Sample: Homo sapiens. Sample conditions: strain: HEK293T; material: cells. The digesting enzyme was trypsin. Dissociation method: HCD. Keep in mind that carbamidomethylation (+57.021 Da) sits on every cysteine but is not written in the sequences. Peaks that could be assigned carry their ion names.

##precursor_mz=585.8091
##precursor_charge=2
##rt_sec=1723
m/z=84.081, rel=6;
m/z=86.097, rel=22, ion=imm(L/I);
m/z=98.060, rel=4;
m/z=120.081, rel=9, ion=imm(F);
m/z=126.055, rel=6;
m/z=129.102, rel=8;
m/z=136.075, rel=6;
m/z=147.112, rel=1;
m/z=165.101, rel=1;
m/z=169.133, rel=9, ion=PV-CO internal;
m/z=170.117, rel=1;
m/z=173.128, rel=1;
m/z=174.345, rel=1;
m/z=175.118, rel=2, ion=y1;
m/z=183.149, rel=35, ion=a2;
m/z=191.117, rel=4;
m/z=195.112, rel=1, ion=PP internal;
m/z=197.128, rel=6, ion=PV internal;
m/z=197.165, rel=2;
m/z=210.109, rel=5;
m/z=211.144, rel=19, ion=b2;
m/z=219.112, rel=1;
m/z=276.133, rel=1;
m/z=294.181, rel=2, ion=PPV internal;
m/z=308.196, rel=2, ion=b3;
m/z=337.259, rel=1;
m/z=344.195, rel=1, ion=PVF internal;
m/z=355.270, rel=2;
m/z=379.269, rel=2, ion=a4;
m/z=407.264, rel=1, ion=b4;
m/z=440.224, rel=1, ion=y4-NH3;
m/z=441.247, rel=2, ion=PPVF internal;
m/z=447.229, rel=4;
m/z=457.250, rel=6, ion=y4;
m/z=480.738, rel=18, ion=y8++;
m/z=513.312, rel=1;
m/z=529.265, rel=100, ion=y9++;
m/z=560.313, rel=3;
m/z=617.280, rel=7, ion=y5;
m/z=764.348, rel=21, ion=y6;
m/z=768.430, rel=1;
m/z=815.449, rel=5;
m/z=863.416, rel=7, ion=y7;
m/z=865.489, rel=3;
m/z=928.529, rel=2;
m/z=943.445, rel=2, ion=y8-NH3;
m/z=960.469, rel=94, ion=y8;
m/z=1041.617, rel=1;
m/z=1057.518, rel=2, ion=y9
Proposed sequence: LPPVFCPNAR
Match confidence: very high, 99%
Other contenders: none
PTMs: only the fixed ones | Elemental formula: C53H83N15O13S | Intensity explained: 83% | Bonds covered: 7 of 9 | Protein: G patch domain-containing protein 1 (GPATCH1, Q9BRR8) | Taxon: Homo sapiens | Neutral mass: 1169.604 Da | Order not fixed by the main ion series: P7-A9